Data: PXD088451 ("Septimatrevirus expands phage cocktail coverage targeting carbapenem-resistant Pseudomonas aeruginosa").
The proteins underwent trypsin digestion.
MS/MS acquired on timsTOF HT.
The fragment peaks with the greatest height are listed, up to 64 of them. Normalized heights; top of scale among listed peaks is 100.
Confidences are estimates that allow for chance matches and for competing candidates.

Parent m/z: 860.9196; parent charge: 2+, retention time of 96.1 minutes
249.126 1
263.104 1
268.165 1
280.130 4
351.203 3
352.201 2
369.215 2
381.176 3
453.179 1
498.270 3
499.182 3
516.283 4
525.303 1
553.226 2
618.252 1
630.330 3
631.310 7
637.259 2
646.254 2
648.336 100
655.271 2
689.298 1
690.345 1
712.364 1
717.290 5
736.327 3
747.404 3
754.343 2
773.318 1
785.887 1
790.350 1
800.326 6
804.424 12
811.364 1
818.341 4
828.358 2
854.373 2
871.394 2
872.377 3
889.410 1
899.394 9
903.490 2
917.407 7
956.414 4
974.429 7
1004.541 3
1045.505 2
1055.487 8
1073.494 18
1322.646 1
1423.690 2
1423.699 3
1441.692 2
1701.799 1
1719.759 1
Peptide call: YGYDFATVGVPGLTFN
P(correct): 0.99
PTMs: none; Bonds covered: 9 of 15; Precursor neutral mass: 1719.825 Da; Specificity: one end was not made by the enzyme
Matched peaks:
249.126 1 internal TF
263.104 1 y2-NH3
268.165 1 internal PGL
280.130 4 y2
351.203 3 ?
352.201 2 ?
369.215 2 internal PGLT
381.176 3 y3
453.179 1 ?
498.270 3 ?
499.182 3 b4
516.283 4 internal PGLTF
525.303 1 ?
553.226 2 ?
618.252 1 a5
630.330 3 y6-H2O
631.310 7 y6-NH3
637.259 2 ?
646.254 2 b5
648.336 100 y6
655.271 2 ?
689.298 1 a6
690.345 1 ?
712.364 1 ?
717.290 5 b6
736.327 3 ?
747.404 3 y7
754.343 2 ?
773.318 1 ?
785.887 1 ?
790.350 1 ?
800.326 6 b7-H2O
804.424 12 y8
811.364 1 ?
818.341 4 b7
828.358 2 ?
854.373 2 ?
871.394 2 ?
872.377 3 ?
889.410 1 a8
899.394 9 b8-H2O
903.490 2 y9
917.407 7 b8
956.414 4 b9-H2O
974.429 7 b9
1004.541 3 y10
1045.505 2 a10
1055.487 8 b10-H2O
1073.494 18 b10
1322.646 1 b13-H2O
1423.690 2 b14-H2O
1423.699 3 ?
1441.692 2 b14
1701.799 1 ?
1719.759 1 ?